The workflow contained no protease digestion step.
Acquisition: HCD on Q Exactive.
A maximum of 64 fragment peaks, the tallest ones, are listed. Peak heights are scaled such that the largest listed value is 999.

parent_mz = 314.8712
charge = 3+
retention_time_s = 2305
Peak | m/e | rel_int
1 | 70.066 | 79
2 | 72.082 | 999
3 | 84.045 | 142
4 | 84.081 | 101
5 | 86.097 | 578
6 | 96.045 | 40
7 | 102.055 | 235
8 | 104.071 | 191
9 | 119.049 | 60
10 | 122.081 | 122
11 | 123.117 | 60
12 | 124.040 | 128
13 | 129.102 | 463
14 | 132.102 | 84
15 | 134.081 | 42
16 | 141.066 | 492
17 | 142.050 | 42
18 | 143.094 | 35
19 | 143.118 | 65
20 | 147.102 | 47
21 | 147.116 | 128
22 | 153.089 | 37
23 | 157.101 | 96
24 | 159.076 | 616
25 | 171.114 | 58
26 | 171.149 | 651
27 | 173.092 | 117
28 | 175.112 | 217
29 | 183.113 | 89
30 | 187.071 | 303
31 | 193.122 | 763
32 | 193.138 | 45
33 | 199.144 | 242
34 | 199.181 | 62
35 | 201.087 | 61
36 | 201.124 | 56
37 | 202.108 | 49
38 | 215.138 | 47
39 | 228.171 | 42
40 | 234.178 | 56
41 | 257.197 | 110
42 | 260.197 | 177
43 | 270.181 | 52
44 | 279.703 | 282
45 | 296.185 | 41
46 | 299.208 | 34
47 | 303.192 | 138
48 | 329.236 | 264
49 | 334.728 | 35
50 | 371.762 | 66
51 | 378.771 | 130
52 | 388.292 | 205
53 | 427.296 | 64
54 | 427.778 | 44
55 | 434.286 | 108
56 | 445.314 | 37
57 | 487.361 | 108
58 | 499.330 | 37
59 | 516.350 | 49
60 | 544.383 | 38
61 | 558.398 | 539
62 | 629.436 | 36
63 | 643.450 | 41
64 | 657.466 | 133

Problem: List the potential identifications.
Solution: GEVVAVKKL (98%)

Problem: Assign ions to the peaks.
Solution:
- y1, 132.102
- y2, 260.197
- y3, 388.292
- y4, 487.361
- y5, 558.398
- y5 2+, 279.703
- y6, 657.466
- y6 2+, 329.236
- y7 2+, 378.771
- b2, 187.071
- y8-H2O 2+, 434.286
- a2, 159.076
- internal VA-CO, 143.118
- internal VA, 171.114
- internal VV-CO, 171.149
- internal VV, 199.144
- internal VK, 228.171
- internal KK, 257.197
- internal VVA, 270.181
- internal AVK, 299.208
- Imm-V, 72.082
- Imm-E-H2O, 84.045
- Imm-K-NH3, 84.081
- Imm-L/I, 86.097
- Imm-E, 102.055